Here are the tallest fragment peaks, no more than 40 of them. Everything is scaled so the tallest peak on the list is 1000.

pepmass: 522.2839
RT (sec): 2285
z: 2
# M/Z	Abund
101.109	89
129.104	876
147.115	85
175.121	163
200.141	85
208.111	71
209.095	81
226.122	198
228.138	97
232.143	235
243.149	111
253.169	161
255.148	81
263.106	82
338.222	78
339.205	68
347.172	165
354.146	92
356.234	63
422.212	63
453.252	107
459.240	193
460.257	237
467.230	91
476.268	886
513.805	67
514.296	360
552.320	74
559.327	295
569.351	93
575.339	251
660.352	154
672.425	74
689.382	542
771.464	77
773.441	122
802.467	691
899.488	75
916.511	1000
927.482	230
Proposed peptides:
* EGANIVLN[Deamidated]GR	90%
Theoretical neutral mass: 1042.5407 Da
Error: +12.0 ppm
Explained intensity: 15%
Backbone bonds with an ion: 5 of 9
Source protein: 3-oxoacyl-[acyl-carrier-protein] reductase (fabG, A0AAW9JX69)
Location: 28-37
Organism: Carnobacterium maltaromaticum
Matched peaks:
ion	m/z
y5	559.327
y4	460.257
y2	232.143
y3	347.172
y1	175.121
b4-H2O	354.146
b5-H2O	467.230

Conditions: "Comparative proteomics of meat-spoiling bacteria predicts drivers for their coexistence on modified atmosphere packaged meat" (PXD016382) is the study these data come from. Digestion protease: trypsin. How were the spectra acquired? On Q Exactive HF-X, using HCD.